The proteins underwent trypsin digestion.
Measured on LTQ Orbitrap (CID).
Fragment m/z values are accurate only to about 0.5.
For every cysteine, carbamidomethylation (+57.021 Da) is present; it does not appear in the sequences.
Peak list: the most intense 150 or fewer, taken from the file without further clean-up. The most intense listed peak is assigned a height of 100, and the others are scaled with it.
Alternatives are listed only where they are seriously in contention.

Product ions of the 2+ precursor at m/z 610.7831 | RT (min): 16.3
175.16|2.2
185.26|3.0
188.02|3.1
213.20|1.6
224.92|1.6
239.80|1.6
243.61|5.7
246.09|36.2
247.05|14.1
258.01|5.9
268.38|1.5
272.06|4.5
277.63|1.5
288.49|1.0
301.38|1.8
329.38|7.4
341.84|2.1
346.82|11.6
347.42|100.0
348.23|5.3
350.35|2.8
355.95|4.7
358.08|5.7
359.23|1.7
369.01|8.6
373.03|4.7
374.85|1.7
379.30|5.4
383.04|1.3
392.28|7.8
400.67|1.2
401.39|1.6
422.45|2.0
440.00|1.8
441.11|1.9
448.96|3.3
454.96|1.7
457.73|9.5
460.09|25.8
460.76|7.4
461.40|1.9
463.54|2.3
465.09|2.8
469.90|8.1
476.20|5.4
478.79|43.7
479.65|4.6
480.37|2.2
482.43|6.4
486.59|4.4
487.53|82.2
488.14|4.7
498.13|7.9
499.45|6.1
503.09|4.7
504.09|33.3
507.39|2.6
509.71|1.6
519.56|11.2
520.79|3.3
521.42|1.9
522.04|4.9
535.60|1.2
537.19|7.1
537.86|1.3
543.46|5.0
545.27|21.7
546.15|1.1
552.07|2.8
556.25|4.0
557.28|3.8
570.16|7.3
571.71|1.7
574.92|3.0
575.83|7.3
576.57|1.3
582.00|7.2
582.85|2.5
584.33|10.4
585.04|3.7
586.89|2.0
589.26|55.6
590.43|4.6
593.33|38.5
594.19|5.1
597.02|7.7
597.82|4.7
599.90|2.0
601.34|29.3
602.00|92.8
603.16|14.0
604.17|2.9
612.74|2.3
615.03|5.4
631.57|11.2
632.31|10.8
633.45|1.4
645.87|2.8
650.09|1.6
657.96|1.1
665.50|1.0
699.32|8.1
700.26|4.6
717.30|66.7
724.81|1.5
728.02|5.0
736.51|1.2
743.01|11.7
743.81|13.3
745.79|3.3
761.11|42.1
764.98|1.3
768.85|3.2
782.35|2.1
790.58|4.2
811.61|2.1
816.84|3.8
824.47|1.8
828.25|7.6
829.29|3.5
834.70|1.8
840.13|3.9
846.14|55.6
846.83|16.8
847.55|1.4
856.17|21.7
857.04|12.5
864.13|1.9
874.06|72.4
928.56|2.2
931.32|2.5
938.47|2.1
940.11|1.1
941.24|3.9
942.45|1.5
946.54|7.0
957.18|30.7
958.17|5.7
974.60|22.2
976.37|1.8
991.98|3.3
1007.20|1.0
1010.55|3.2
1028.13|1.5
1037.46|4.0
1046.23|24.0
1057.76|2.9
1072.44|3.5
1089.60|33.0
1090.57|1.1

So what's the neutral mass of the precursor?
With 1.00728 as the proton mass, (m/z − 1.00728) × 2 = 1219.552 Da.

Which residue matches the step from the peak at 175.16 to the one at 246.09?
With a residue mass of 71.04, alanine (A) matches the gap of 70.93.

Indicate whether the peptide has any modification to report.
No, nothing to report.

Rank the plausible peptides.
MDQEQELTAR
Est. probability: 0.99

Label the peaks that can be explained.
175.16 y1
246.09 y2
346.82 a3 or y3
358.08 b3-NH3
359.23 b3-NH3 iso1
460.09 y4
476.20 a4
487.53 y8(2+)
504.09 b4
545.27 y9(2+)
589.26 y5
590.43 y5 iso1
602.00 precursor-H2O(2+)
632.31 b5
633.45 b5 iso1
699.32 y6-H2O
717.30 y6
743.01 b6-H2O
761.11 b6
846.14 y7
856.17 b7-H2O
857.04 b7-H2O iso1
874.06 b7
974.60 y8
1046.23 b9
1072.44 y9-NH3
1089.60 y9
1090.57 y9 iso1

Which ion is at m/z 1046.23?
m/z 1046.23 is identified as b9, representing the first 9 residues (MDQEQELTA), charge 1+.